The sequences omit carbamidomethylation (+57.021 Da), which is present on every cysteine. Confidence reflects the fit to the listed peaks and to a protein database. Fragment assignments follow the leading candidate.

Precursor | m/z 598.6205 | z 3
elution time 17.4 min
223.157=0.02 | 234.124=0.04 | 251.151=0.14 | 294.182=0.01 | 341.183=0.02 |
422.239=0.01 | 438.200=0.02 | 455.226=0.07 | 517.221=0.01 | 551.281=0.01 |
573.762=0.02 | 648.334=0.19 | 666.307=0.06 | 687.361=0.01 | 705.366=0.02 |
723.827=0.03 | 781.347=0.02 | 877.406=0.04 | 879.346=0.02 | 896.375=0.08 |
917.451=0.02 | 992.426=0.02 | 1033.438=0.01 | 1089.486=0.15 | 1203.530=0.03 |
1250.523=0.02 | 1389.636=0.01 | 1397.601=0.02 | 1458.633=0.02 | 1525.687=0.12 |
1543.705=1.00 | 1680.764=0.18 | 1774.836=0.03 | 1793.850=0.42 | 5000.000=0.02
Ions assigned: 223.157 [a2]; 251.151 [b2]; 294.182 [y2]; 341.183 [internal-PDK]; 422.239 [y3]; 455.226 [internal-PDKN]; 551.281 [y4]; 573.762 [b10++]; 648.334 [y5]; 666.307 [y11++]; 687.361 [b6-H2O]; 705.366 [b6]; 723.827 [y12++]; 877.406 [y7]; 917.451 [b8]; 992.426 [y8]; 1089.486 [y9]; 1203.530 [y10]; 1525.687 [y13-H2O]; 1543.705 [y13]; 1680.764 [y14]; 1793.850 [prec]
Plausible peptides:
* LHPDKNPDNDPEQFK 0.99
PTMs: none
Elemental formula: C78H116N22O27
Theoretical neutral mass: 1792.8380 Da
Cleavages seen: 12 of 14
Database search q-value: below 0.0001
Measured neutral mass: 1792.840 Da

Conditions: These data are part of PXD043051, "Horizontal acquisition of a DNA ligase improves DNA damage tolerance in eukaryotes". Source organism: Adineta vaga. Sample conditions: material: whole animal soluble protein extract. Digestion of the proteins employed trypsin. Data acquired on timsTOF Pro.